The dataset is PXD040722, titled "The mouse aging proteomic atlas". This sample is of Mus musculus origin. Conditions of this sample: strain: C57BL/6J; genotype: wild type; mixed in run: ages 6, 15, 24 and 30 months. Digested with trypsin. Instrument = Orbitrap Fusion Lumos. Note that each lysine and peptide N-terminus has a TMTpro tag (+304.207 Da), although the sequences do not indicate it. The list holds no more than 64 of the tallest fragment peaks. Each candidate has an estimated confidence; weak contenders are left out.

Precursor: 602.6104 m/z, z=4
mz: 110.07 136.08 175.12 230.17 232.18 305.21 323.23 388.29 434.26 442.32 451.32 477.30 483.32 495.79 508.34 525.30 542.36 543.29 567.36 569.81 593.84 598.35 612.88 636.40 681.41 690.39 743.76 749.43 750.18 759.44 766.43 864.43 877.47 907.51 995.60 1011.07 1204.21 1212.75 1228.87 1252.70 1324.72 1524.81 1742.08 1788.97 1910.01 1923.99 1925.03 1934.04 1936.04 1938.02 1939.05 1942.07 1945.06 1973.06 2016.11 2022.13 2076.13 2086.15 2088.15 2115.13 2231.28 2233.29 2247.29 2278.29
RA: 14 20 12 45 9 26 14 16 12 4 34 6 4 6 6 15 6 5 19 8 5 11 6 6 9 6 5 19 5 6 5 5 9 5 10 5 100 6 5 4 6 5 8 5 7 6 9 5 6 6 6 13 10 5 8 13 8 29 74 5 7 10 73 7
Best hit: EKEAEEAEKK
Estimated confidence: high
Mods: only the fixed ones | Formula: C81[13C]28H183N17[15N]8O33 | Precursor mass error: +0.5 ppm | Protein match: RWD domain-containing protein 1 (Rwdd1, Q9CQK7) | Location: 130-139 | Species: Mus musculus | Observed mass: 2406.412 Da | Order taken from the database: K2-E3, A4-E5, A7-E8
Assigned peaks: 305.21 is whole tag, 434.26 is b1, 442.32 is y2^2, 451.32 is y1, 542.36 is y4^2, 598.35 is b5^2, 995.60 is b3, 1204.21 is precursor^2, 1212.75 is y5, 1324.72 is b6, 1524.81 is b8